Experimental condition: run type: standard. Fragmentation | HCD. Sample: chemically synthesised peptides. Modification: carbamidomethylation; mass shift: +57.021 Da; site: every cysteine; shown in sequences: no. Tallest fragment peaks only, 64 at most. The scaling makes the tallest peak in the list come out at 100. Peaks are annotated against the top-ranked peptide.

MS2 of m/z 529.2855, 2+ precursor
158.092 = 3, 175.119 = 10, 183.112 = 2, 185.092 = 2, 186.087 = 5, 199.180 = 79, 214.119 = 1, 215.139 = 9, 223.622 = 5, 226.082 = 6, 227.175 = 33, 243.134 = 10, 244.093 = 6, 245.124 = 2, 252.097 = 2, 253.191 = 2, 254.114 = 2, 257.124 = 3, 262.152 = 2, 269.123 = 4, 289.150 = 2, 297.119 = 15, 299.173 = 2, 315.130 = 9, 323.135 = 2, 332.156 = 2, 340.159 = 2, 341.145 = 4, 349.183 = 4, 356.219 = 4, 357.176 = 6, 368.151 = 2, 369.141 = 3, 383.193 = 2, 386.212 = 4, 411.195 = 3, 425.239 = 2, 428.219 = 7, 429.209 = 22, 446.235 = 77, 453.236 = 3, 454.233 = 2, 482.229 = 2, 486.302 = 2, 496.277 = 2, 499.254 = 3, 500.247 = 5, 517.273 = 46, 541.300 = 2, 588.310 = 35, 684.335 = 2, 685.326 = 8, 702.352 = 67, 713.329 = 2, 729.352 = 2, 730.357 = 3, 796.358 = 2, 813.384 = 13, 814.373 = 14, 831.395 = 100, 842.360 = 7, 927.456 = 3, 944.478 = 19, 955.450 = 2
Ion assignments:
y1-NH3: 158.092
y1: 175.119
internal-PS: 185.092
internal-NA: 186.087
a2: 199.180
internal-LE-CO: 215.139
internal-EN-H2O: 226.082
b2: 227.175
internal-LE: 243.134
internal-EN: 244.093
y2-NH3: 245.124
internal-NAA: 257.124
y2: 262.152
internal-ENA-H2O: 297.119
internal-ENA: 315.130
y3-NH3: 332.156
y3: 349.183
b3: 356.219
internal-LEN: 357.176
y4-NH3: 429.209
y4: 446.235
b4-NH3: 453.236
y5-NH3: 500.247
y5: 517.273
b5: 541.300
y6: 588.310
y7-NH3: 685.326
y7: 702.352
y8-H2O: 813.384
y8-NH3: 814.373
y8: 831.395
y9-NH3: 927.456
y9: 944.478
Plausible peptides:
#1 ILENAAPSSR - 0.99
Modified residues: none | Chemical formula: C44H76N14O16 | Calculated mass: 1056.5564 Da | Error: +0.1 ppm | Share of listed intensity explained: 88% | Bond coverage: 9 of 9